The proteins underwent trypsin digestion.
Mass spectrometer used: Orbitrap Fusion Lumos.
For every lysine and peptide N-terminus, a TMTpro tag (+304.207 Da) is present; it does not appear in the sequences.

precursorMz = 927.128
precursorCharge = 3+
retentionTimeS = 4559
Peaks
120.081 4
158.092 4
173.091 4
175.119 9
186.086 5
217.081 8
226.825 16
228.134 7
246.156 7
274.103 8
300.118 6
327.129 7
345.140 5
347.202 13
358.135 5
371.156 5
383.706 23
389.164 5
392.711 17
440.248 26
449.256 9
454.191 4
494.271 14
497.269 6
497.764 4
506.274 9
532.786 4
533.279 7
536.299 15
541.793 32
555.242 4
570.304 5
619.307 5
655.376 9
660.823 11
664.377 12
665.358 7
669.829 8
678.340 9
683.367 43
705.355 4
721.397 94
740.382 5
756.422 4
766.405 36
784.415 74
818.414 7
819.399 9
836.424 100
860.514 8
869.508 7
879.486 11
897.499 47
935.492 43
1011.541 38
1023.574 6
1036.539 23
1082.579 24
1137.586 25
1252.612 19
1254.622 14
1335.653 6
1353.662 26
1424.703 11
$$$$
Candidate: GSSFTLNAGDTATDTTVN[Deamidated]GGLFTAR
Estimated probability: 99%
Modified residues: deamidation on N18
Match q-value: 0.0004
Measured neutral mass: 2778.362 Da
Peak assignments: 175.119 y1, 246.156 y2, 347.202 y3, 494.271 y4, 664.377 y6, 721.397 y7, 836.424 y8, 935.492 y9, 1036.539 y10, 1137.586 y11, 1252.612 y12, 1353.662 y13, 1424.703 y14, 536.299 b3, 683.367 b4, 784.415 b5, 897.499 b6, 1011.541 b7, 1082.579 b8, 1254.622 b10, 158.092 y1-NH3, 818.414 y8-H2O, 819.399 y8-NH3, 1335.653 y13-H2O, 665.358 b4-H2O, 766.405 b5-H2O, 879.486 b6-H2O, 655.376 a4, 756.422 a5, 869.508 a6, 173.091 internal TA, 186.086 internal NA, 217.081 internal DT, 228.134 internal LN, 274.103 internal GDT, 345.140 internal AGDT, 358.135 internal NAGD, 389.164 internal DTAT, 120.081 Imm-F